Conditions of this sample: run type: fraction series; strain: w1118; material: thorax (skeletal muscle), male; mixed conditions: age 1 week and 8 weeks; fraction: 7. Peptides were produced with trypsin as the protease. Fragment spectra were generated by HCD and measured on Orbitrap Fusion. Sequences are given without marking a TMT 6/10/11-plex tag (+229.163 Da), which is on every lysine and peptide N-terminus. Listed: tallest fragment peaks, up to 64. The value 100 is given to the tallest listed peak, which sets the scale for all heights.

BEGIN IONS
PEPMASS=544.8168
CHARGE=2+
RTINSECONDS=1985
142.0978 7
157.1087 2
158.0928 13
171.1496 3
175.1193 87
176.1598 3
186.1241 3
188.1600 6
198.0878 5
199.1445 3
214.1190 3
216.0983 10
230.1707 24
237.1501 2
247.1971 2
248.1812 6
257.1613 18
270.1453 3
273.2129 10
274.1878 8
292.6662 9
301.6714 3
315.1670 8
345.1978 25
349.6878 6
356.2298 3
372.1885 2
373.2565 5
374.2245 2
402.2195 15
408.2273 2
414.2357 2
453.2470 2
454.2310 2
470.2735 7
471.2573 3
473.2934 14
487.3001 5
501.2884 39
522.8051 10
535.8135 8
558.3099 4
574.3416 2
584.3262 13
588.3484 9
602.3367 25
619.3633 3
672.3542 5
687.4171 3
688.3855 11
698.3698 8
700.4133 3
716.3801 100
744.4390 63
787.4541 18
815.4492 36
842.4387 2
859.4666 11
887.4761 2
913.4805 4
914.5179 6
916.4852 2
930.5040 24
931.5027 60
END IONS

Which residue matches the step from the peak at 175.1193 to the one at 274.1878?
Subtraction gives 99.0685, which matches the residue mass of valine (V) (99.0684).

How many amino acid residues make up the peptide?
Peptide length = 8 residues.

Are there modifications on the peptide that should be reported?
Negative.

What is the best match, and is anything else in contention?
DGVTNVVR - near certain, 99%

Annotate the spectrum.
y1-H2O 157.1087 | y1-NH3 158.0928 | VV-CO internal 171.1496 | y1 175.1193 | NV-CO internal 186.1241 | TN-H2O internal 198.0878 | VV internal 199.1445 | NV internal 214.1190 | TN internal 216.0983 | whole tag 230.1707 | y2-NH3 257.1613 | y2 274.1878 | VTN internal 315.1670 | b1 345.1978 | y3-NH3 356.2298 | GVTN internal 372.1885 | y3 373.2565 | a2 374.2245 | b2 402.2195 | VTNV internal 414.2357 | y4-NH3 470.2735 | a3 473.2934 | y4 487.3001 | b3 501.2884 | precursor-H2O^2+ 535.8135 | a4 574.3416 | b4-H2O 584.3262 | y5 588.3484 | b4 602.3367 | y6 687.4171 | a5 688.3855 | b5-H2O 698.3698 | b5 716.3801 | y7 744.4390 | a6 787.4541 | b6 815.4492 | b7 914.5179